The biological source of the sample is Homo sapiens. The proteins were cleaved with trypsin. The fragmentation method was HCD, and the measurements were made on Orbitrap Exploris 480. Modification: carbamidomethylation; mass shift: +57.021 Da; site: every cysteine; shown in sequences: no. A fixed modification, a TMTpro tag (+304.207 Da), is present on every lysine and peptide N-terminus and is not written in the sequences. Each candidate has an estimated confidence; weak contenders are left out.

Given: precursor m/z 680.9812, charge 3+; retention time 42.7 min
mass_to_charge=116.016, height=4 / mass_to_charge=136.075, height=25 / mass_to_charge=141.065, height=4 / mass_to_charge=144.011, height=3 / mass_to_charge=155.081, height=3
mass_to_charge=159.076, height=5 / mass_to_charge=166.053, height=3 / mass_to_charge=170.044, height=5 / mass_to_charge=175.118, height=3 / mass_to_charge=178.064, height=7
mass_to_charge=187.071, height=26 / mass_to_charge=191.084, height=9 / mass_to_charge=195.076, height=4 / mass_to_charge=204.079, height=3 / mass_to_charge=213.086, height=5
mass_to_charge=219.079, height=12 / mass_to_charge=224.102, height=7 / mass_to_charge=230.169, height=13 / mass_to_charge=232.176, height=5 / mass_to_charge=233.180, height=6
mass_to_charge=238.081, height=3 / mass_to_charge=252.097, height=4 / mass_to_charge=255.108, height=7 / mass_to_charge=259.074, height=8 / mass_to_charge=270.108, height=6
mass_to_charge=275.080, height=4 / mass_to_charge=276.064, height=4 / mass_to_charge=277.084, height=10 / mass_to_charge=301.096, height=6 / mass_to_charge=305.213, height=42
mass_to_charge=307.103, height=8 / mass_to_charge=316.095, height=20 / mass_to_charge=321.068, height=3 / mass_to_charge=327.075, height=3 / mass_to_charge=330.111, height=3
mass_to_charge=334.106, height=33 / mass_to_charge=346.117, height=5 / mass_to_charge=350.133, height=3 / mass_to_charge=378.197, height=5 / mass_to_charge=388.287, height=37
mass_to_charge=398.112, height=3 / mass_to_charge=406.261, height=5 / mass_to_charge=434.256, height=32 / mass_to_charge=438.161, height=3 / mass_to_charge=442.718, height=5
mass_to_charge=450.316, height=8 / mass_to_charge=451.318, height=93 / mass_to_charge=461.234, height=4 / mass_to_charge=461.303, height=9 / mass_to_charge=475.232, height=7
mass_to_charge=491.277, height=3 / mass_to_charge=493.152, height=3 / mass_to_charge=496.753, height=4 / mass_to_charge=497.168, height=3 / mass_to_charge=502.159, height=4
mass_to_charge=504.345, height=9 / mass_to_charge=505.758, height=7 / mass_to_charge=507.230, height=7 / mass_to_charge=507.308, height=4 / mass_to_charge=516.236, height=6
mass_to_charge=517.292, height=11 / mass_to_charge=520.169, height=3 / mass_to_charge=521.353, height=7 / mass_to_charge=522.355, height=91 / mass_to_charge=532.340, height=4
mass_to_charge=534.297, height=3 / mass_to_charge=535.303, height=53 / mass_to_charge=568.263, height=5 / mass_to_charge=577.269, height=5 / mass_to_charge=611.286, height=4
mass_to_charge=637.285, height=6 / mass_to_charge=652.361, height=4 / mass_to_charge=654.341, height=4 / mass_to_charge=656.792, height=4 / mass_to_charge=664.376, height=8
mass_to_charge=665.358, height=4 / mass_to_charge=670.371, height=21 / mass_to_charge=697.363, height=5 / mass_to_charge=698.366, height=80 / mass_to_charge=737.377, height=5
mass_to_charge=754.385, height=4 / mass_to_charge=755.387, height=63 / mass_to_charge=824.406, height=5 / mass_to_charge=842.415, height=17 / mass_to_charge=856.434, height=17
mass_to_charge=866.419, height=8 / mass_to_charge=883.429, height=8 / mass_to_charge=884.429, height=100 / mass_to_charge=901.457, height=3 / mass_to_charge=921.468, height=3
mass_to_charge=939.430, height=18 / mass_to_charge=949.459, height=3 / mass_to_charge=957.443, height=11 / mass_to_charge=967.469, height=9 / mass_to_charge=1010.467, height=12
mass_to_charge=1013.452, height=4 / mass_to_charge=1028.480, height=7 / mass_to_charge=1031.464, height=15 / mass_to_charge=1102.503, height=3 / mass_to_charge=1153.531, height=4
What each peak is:
mz,ion
451.318,y1
522.355,y2
842.415,y4
939.430,y5
1010.467,y6
434.256,b1
535.303,b2
698.366,b3
755.387,b4
884.429,b5
1031.464,b6
1102.503,b7
504.345,y2-18
664.376,y3-18
665.358,y3-17
824.406,y4-18
517.292,b2-18
737.377,b4-18
866.419,b5-18
967.469,b6-64
1013.452,b6-18
406.261,a1
507.308,a2
670.371,a3
856.434,a5
159.076,internal-GE-28
187.071,internal-GE
191.084,internal-M[Oxidation]A-28
219.079,internal-M[Oxidation]A
259.074,internal-EM[Oxidation]-18
277.084,internal-EM[Oxidation]
316.095,internal-M[Oxidation]AD[Dehydrated]
321.068,internal-CC
334.106,internal-GEM[Oxidation]
350.133,internal-YGE
497.168,internal-YGEM[Oxidation]
136.075,imm Y
305.213,cleaved tag
Best match: ETYGEM[Oxidation]AD[Dehydrated]CCAK (high, 90%)
Calculated monoisotopic mass: 2039.9248 Da; Mass error: -1.5 ppm; Matched intensity: 72%; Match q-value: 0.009; Protein match: Albumin (ALB, P02768); Residues: 106-117; Organism: Homo sapiens; Order taken from the database: none